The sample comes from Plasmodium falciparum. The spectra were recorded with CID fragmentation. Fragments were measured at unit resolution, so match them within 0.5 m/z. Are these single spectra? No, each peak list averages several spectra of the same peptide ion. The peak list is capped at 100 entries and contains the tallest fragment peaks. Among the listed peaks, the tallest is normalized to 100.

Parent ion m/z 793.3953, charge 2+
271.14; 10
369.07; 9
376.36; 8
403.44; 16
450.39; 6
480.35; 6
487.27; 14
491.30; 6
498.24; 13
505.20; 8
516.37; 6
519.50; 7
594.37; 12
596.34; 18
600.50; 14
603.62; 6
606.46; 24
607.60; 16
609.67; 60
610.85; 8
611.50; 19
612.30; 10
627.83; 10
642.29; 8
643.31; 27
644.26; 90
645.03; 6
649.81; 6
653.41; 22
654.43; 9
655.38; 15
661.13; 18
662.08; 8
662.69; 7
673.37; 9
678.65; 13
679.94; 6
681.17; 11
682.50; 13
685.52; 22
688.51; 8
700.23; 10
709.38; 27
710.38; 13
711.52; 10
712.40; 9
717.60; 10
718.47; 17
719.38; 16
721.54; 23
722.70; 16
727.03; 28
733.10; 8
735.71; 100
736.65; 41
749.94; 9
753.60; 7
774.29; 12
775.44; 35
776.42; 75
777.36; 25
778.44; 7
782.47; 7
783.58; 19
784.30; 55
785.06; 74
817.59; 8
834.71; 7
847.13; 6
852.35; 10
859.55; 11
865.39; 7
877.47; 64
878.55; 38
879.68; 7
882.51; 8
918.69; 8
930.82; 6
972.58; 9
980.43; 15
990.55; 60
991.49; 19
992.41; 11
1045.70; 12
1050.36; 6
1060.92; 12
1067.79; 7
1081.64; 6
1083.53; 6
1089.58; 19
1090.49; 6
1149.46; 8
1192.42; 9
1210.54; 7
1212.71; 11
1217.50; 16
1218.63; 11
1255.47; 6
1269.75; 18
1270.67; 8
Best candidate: SNS(+79.97)KVITGLTETQK
Est. probability: 0.80
Competing matches: S(+79.97)NSKVITGLTETQK 0.20
Source protein: Merozoite surface protein 1 (MSP1, Q8I0U8)
Residues: 1024-1037
Peaks accounted for (best match): 271.14 b3-H3PO4, 369.07 b3, 376.36 y3, 487.27 y4-H2O, 498.24 b5-H3PO4, 505.20 y4, 596.34 b5, 606.46 y5, 609.67 y11++, 709.38 b6, 710.38 b6 isotope, 719.38 y6, 749.94 y13++, 776.42 y7, 777.36 y7 isotope, 782.47 a7, 784.30 precursor-H2O++, 877.47 y8, 878.55 y8 isotope, 882.51 b9-H3PO4, 972.58 y9-H2O, 980.43 b9, 990.55 y9, 991.49 y9 isotope, 1081.64 b10, 1089.58 y10, 1090.49 y10 isotope, 1210.54 b11